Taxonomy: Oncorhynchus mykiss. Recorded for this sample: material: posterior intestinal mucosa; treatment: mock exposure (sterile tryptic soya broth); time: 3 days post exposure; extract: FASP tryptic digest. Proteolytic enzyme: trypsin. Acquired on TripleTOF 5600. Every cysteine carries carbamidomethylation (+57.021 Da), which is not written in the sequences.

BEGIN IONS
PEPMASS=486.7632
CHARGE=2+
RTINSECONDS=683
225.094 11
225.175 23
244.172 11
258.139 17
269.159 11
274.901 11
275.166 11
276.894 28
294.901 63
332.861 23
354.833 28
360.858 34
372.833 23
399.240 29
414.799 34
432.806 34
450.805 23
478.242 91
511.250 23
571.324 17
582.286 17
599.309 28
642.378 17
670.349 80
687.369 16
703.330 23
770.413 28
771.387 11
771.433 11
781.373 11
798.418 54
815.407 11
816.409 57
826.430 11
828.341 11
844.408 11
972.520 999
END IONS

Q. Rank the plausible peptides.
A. RLEEAAQR (high, 99%)

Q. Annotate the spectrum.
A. 399.240 = b3, 478.242 = precursor-NH3^2, 511.250 = b4-NH3, 582.286 = b5-NH3, 599.309 = b5, 670.349 = b6, 703.330 = y6, 770.413 = a7, 781.373 = b7-NH3, 798.418 = b7, 816.409 = y7, 972.520 = precursor